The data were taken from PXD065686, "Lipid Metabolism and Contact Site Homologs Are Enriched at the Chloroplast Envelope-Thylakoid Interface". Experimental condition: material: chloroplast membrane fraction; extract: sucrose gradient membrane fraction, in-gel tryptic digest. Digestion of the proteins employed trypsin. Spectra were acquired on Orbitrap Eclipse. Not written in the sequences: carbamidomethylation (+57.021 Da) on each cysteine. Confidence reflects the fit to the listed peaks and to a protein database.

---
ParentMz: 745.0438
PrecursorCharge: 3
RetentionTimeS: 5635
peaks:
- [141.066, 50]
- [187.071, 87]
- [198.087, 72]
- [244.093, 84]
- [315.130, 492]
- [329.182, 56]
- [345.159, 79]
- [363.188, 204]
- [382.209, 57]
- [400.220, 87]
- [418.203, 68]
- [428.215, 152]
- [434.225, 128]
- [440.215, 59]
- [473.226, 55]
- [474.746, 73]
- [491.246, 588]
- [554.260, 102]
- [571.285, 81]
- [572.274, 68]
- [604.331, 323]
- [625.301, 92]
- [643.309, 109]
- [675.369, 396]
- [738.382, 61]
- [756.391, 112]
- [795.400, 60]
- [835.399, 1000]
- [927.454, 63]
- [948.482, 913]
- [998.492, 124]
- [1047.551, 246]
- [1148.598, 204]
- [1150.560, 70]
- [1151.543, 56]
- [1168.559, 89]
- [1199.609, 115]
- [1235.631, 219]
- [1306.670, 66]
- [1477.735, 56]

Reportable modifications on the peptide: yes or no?
No, nothing to report.

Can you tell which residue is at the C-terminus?
K, that is, lysine.

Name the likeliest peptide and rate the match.
ADQIGSALGNASTVICAIGASEK
P(correct): 0.99

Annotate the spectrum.
| m/z | ion |
|---|---|
| 187.071 | b2 |
| 244.093 | int. DQ |
| 315.130 | b3 |
| 329.182 | y7-H2O++ |
| 345.159 | int. ICA |
| 363.188 | y3 |
| 400.220 | a4 |
| 418.203 | y8++ |
| 428.215 | b4 |
| 434.225 | y4 |
| 474.746 | y9++ |
| 491.246 | y5 |
| 554.260 | b6-H2O |
| 572.274 | b6 |
| 604.331 | y6 |
| 625.301 | b7-H2O |
| 643.309 | b7 |
| 675.369 | y7 |
| 738.382 | b8-H2O |
| 756.391 | b8 |
| 795.400 | b9-H2O |
| 835.399 | y8 |
| 927.454 | b10 |
| 948.482 | y9 |
| 998.492 | b11 |
| 1047.551 | y10 |
| 1148.598 | y11 |
| 1168.559 | b13-H2O |
| 1235.631 | y12 |
| 1306.670 | y13 |
| 1477.735 | y15 |